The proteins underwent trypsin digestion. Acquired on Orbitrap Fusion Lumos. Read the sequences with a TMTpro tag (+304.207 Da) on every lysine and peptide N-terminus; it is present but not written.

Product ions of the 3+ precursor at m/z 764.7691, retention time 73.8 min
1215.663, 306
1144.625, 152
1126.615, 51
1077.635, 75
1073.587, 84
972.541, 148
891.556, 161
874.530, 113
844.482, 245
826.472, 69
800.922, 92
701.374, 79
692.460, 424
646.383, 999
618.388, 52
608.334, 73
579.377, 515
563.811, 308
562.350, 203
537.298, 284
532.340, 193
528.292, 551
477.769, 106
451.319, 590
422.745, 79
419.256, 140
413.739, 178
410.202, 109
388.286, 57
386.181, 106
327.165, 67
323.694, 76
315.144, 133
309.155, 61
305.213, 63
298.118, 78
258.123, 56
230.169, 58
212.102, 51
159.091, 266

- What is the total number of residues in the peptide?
  The peptide has 15 residues.

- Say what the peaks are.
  {"451.319": "y1 +K", "579.377": "y2 +Q", "692.460": "y3 +L", "891.556": "y5 +QA", "1077.635": "y6 +W", "419.256": "b1 +N", "532.340": "b2 +I", "646.383": "b3 +N", "844.482": "b5 +PT", "972.541": "b6 +Q", "1073.587": "b7 +T", "1144.625": "b8 +A", "1215.663": "b9 +A", "562.350": "y2-NH3", "874.530": "y5-NH3", "826.472": "b5-H2O", "1126.615": "b8-H2O", "618.388": "a3", "212.102": "int. NP", "258.123": "int. AW", "309.155": "int. PTQ-H2O", "315.144": "int. WQ", "327.165": "int. PTQ", "386.181": "int. AWQ", "159.091": "imm. W", "305.213": "cleaved tag"}

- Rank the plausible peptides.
  1. NINPTQTAAWQALQK (confident)

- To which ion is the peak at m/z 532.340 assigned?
  Peak m/z 532.340 -> b2: the first 2 residues (NI), charge 1+.

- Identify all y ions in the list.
  y1, y2, y3, y5 and y6.

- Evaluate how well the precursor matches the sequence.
  Using the theoretical m/z of 764.7700, one obtains an error of -1.2 ppm.

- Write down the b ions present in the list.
  b1, b2, b3, b5, b6, b7, b8 and b9.